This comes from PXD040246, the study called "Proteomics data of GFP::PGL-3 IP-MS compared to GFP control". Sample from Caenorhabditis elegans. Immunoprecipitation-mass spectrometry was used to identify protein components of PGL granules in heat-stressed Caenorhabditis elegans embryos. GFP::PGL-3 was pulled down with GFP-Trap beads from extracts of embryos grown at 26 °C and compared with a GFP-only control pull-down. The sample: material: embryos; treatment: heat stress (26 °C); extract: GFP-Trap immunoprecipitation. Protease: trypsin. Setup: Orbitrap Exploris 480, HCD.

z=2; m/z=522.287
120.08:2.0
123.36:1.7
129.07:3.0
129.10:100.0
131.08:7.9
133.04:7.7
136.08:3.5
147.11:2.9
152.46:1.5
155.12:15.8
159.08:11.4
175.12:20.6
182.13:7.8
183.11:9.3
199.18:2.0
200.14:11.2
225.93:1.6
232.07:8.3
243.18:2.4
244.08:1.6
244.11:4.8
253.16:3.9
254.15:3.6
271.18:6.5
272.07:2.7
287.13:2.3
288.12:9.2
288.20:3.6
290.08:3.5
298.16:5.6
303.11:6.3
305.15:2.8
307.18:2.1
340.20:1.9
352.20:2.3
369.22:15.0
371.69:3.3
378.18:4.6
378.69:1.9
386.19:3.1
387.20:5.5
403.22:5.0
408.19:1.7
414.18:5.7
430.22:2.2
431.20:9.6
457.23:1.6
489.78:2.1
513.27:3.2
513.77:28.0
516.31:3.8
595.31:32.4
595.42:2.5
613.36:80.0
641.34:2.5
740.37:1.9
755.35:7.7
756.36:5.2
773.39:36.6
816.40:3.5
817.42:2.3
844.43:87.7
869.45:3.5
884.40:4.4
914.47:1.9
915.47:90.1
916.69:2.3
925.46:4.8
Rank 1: KAAC(+57.02)PIVER
Probability correct: 0.99
PTMs: carbamidomethylation on C4
Calculated mass: 1042.5593 Da
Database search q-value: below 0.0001
From protein: Small ribosomal subunit protein uS7 (rps-5, P49041)
Fragment assignments: 175.12 is y1, 403.22 is y3, 516.31 is y4, 613.36 is y5, 307.18 is y5++, 773.39 is y6, 387.20 is y6++, 844.43 is y7, 915.47 is y8, 200.14 is b2, 271.18 is b3, 431.20 is b4, 641.34 is b6, 869.45 is b8, 287.13 is y2-NH3, 756.36 is y6-NH3, 378.69 is y6-NH3++, 182.13 is b2-H2O, 183.11 is b2-NH3, 253.16 is b3-H2O, 254.15 is b3-NH3, 414.18 is b4-NH3, 243.18 is a3, 513.27 is precursor-H2O++, 513.77 is precursor-NH3++, 232.07 is internal AC(+57.02), 303.11 is internal AAC(+57.02), 133.04 is immonium C(cam)